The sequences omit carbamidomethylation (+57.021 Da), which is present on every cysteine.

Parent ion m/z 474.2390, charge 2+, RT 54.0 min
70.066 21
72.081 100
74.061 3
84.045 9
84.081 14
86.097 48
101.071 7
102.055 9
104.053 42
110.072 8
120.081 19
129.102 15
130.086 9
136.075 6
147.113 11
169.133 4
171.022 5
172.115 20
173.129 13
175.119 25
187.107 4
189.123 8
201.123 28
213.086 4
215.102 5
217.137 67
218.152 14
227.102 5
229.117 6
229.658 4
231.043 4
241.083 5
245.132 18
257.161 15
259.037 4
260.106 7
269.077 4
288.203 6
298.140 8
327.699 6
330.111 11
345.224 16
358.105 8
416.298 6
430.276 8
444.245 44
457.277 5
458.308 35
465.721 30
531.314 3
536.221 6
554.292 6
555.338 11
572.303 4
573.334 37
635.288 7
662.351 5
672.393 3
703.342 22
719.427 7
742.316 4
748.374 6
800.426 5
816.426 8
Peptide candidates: {"MLMQPEAK": "almost certain, 99%"}
Formula: C40H70N10O12S2; Calculated monoisotopic mass: 946.4616 Da; Precursor error: +1.9 ppm; Intensity explained: 49%; Bonds covered: 6 of 7; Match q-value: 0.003; Species: Mus musculus
Peaks accounted for: y1 (147.113), y2 (218.152), y4 (444.245), y5 (572.303), y6 (703.342), y7 (816.426), b2 (245.132), y1-H2O (129.102), y1-NH3 (130.086), y2-NH3 (201.123), y5-H2O (554.292), a2 (217.137), prec-NH3++ (465.721), internal-PE (227.102), internal-MQ (260.106), internal-PEA (298.140), Imm-P (70.066), Imm-E-H2O (84.045), Imm-K-NH3 (84.081), Imm-L/I (86.097), Imm-Q (101.071), Imm-E (102.055), Imm-M (104.053)

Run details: The sample analysed here came from Mus musculus. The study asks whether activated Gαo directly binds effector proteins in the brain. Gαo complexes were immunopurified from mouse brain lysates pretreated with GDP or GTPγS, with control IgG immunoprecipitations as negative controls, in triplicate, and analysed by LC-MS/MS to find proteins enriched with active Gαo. Protease used: trypsin. The measurements used Q Exactive Plus as the mass spectrometer and HCD for fragmentation.